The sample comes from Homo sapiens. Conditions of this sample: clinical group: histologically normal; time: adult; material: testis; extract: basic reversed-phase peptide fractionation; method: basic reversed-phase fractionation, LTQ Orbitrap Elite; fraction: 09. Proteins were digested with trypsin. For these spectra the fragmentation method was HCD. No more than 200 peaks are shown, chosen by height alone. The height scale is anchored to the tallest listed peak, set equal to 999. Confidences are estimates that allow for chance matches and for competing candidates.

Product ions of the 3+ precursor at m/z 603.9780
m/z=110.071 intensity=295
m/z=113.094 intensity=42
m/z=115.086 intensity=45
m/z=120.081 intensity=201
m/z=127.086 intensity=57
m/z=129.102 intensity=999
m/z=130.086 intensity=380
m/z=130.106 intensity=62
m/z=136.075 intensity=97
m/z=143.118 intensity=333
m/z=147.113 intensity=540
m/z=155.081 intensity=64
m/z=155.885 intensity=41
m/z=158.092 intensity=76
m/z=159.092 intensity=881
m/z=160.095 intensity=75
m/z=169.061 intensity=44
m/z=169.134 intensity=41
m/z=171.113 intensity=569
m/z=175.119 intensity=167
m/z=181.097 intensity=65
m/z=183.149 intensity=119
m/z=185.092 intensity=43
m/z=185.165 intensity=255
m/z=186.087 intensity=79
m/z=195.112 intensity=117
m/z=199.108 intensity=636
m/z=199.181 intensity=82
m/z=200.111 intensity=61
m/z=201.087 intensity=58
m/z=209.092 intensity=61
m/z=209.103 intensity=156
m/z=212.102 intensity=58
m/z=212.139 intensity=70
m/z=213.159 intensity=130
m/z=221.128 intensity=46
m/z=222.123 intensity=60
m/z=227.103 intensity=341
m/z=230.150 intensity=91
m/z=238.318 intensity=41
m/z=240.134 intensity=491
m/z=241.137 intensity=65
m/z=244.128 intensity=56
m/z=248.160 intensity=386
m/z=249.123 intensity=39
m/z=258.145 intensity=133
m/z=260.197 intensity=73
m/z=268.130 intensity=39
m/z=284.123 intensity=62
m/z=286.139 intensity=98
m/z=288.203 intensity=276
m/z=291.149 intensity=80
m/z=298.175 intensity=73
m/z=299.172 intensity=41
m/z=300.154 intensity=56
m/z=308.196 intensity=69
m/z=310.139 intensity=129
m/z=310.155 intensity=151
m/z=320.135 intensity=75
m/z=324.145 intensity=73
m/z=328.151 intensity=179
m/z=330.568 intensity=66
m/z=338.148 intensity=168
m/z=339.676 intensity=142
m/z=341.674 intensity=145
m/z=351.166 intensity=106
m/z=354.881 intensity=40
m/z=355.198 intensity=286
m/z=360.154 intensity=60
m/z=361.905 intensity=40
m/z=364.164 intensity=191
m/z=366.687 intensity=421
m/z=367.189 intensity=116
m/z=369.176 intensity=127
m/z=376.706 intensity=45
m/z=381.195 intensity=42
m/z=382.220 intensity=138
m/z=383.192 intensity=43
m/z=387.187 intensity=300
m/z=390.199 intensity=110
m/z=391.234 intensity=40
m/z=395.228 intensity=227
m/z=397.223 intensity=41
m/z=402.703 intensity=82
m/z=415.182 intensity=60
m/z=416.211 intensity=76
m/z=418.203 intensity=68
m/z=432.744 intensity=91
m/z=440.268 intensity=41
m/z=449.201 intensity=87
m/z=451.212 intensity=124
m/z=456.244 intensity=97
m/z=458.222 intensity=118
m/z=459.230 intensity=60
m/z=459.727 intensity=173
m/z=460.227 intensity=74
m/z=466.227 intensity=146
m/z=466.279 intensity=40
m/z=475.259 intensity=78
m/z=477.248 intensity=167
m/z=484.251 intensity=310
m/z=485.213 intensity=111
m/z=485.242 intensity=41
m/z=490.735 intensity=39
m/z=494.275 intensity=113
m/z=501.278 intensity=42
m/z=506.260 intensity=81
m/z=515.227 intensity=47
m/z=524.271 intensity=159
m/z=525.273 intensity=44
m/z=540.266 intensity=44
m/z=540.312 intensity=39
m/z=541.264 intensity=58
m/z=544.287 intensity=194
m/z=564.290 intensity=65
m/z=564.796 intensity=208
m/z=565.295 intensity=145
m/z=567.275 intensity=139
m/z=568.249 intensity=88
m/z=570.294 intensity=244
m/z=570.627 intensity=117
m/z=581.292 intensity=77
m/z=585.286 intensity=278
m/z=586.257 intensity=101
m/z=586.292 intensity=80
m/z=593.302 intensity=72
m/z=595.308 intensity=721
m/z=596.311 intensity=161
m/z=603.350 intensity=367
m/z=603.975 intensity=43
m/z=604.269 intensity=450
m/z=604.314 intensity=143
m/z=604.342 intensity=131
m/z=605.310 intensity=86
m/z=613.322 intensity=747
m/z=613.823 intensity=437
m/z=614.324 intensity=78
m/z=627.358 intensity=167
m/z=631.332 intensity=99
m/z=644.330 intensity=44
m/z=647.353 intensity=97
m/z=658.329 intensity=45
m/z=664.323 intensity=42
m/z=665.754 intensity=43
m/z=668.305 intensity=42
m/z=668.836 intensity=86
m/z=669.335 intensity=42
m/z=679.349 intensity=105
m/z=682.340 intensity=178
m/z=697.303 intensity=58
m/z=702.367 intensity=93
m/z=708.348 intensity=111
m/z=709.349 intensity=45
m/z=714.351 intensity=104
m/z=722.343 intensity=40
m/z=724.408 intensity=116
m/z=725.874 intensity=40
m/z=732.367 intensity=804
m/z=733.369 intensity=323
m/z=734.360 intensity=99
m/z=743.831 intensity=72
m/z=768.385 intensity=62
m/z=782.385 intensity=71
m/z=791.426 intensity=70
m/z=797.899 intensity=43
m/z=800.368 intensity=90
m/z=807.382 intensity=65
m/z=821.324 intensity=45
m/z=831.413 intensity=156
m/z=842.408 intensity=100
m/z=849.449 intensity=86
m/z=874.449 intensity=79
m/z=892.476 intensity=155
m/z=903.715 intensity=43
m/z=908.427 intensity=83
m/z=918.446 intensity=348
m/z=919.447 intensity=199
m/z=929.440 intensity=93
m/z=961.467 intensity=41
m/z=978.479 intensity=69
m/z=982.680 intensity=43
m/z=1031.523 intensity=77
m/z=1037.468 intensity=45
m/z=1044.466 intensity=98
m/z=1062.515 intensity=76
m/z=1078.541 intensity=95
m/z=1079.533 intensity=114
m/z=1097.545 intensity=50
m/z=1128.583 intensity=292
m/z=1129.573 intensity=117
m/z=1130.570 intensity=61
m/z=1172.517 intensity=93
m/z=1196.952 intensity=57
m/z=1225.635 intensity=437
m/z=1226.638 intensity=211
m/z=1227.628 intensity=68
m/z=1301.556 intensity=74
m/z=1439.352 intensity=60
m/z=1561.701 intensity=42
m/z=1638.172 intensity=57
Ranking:
1) TPEKEPPLWHAEFTK [near certain]
Modifications: none; Molecular formula: C85H124N20O24; Theoretical neutral mass: 1808.9097 Da; Precursor error: +1.3 ppm; Share of listed intensity explained: 63%; Neutral mass: 1808.912 Da; Order not shown by the fragments: none
Peak annotations: 110.071 is imm H, 120.081 is imm F, 129.102 is y1-18, 130.086 is y1-17, 130.106 is y1-18 isotope, 147.113 is y1, 159.092 is imm W, 160.095 is imm W isotope, 171.113 is a2, 181.097 is b2-18, 195.112 is int(PP), 199.108 is b2, 200.111 is b2 isotope, 201.087 is int(AE), 209.092 is int(PE-18), 209.103 is int(HA), 221.128 is int(FT-28), 227.103 is int(PE), 230.150 is y2-18, 240.134 is int(EK-18), 241.137 is int(EK-18) isotope, 248.160 is y2, 249.123 is int(FT), 258.145 is int(EK), 300.154 is a3, 308.196 is int(PPL), 310.139 is b3-18, 320.135 is int(HAE-18), 324.145 is int(WH), 328.151 is b3, 338.148 is int(HAE), 341.674 is b6^2+, 355.198 is int(PEK), 366.687 is y6^2+, 367.189 is y6^2+ isotope, 369.176 is int(EKE-18), 381.195 is b7-18^2+, 387.187 is int(EKE), 390.199 is b7^2+, 395.228 is y3, 397.223 is int(PLW), 449.201 is int(AEFT), 451.212 is y7-17^2+, 456.244 is b4, 459.727 is y7^2+, 460.227 is y7^2+ isotope, 485.213 is int(HAEF), 494.275 is int(PPLW), 506.260 is y4-18, 524.271 is y4, 525.273 is y4 isotope, 564.796 is y9^2+, 565.295 is y9^2+ isotope, 567.275 is b5-18, 570.294 is y14^3+, 570.627 is y14^3+ isotope, 581.292 is int(PEKEP), 585.286 is b5, 586.292 is b5 isotope, 595.308 is y5, 596.311 is y5 isotope, 603.975 is prec^3+, 613.322 is y10^2+, 613.823 is y10^2+ isotope, 614.324 is y10^2+ 2nd isotope, 631.332 is int(PPLWH), 664.323 is b6-18, 668.836 is y11-18^2+, 669.335 is y11-18^2+ isotope, 682.340 is b6, 702.367 is int(PPLWHA), 708.348 is b12^2+, 714.351 is y6-18, 732.367 is y6, 733.369 is y6 isotope, 734.360 is int(PLWHAE), 797.899 is y13-17^2+, 892.476 is b8, 918.446 is y7, 919.447 is y7 isotope, 1031.523 is y8, 1128.583 is y9, 1225.635 is y10, 1226.638 is y10 isotope